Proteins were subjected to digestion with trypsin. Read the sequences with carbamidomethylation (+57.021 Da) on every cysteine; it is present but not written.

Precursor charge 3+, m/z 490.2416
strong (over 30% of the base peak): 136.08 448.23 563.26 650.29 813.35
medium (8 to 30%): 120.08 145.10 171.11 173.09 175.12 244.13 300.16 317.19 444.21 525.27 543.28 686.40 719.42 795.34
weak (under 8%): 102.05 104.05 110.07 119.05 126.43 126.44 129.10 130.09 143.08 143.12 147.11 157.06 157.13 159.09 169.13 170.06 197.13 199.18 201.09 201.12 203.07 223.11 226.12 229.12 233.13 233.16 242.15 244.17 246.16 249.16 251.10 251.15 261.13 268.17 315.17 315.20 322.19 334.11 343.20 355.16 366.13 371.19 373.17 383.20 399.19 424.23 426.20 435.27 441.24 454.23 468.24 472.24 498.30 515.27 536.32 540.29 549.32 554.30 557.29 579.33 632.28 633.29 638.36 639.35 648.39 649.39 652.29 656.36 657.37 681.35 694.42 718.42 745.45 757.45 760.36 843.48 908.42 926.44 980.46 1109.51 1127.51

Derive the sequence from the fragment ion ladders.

In neutral form, the 3+ precursor at m/z 490.2416 has a mass of 1467.703 Da.

Here is the y series, read from the C-terminus and starting from water plus a proton (19.018):
y1 175.12: +156.10 = R
y2 246.16: +71.04 = A
y3 317.19: +71.03 = A
y4 448.23: +131.04 = M
y5 563.26: +115.03 = D
y6 650.29: +87.03 = S
y7 813.35: +163.06 = Y
y8 926.44: +113.09 = L/I
End of the y ladder to MH+: 542.27 = a gap (residues unknown)

The b series is read from the N-terminus and starts from a proton (1.007):
b2 173.09: +172.08 = a gap consistent with A + T
b3 244.13: +71.04 = A
b4 343.20: +99.07 = V
b5 472.24: +129.04 = E
b6 543.28: +71.04 = A
b7 656.36: +113.08 = L/I

That gives {172.08}AVEALYSDMAAR; these steps do not settle the rest. Leu and Ile weigh the same, so both are written L.

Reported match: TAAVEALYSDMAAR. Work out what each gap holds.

- TA: calculated 172.085, observed 172.08
The peptide's calculated mass is 1467.703 Da.

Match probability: 99%
Interpreted peaks: imm(E) at 102.05, imm(M) at 104.05, imm(Y) at 136.08, internal AA at 143.08, internal AV-CO at 143.12, a2 at 145.10, internal AV at 171.11, b2 at 173.09, y1 at 175.12, internal EA at 201.09, internal VE-CO at 201.12, internal SD at 203.07, internal YS-CO at 223.11, b3-H2O at 226.12, internal VE at 229.12, internal AAV at 242.15, b3 at 244.13, y2 at 246.16, internal YS at 251.10, internal AVE at 300.16, a4 at 315.20, y3 at 317.19, internal SDM at 334.11, b4 at 343.20, internal YSD at 366.13, internal AAVE at 371.19, y4 at 448.23, b5-H2O at 454.23, b5 at 472.24, b6-H2O at 525.27, b6 at 543.28, y5 at 563.26, y6-H2O at 632.28, y6 at 650.29, b7 at 656.36, y7-H2O at 795.34, y7 at 813.35, y8 at 926.44